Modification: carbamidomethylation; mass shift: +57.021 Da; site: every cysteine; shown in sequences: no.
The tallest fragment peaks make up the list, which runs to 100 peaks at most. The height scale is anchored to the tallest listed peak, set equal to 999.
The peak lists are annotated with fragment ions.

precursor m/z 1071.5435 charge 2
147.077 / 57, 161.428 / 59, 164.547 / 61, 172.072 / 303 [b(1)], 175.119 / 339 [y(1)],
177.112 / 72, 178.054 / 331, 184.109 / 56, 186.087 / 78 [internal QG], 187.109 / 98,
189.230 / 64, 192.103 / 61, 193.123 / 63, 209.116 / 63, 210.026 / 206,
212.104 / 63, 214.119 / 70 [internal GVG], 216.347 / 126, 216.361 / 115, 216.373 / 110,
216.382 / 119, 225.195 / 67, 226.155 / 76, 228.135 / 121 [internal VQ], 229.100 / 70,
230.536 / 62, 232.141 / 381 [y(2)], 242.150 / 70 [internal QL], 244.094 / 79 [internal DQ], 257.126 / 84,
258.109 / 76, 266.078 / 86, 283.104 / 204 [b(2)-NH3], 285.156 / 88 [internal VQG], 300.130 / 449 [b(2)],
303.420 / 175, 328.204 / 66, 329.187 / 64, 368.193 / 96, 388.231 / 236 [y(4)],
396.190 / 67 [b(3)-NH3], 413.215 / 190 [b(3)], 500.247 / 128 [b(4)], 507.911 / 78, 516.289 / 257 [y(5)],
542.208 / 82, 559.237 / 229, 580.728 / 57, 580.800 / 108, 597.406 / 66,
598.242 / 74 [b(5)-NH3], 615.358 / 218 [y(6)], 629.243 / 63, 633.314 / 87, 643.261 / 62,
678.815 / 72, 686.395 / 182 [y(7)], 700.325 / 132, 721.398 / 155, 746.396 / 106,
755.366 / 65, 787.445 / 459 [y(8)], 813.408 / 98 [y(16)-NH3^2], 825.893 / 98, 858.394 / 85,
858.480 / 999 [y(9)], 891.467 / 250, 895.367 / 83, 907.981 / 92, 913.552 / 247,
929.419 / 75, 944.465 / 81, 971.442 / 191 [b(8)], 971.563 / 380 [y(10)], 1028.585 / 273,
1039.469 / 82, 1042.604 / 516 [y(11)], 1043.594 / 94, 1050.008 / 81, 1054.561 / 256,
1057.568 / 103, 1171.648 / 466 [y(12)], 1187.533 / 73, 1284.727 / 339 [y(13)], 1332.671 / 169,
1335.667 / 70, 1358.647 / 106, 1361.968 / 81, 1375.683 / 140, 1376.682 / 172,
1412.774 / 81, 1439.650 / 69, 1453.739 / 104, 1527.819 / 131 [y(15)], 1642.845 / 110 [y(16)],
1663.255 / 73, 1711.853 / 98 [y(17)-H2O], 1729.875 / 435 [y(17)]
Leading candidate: (+43.01)-QQLSDDQLEAIATAVQGVGR
How sure: 90%
Elemental formula: C88H148N28O34
Calculated mass: 2141.0713 Da
Error: +0.5 ppm
Precursor neutral mass: 2141.072 Da
Order not fixed by the main ion series: D6-Q7, G17-V18

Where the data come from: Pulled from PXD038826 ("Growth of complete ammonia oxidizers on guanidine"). Species sampled: Candidatus Nitrospira inopinata. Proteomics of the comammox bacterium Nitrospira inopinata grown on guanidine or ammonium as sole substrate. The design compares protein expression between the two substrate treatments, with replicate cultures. Proteins were digested with trypsin. The instrument was Q Exactive HF, and the fragmentation method was HCD.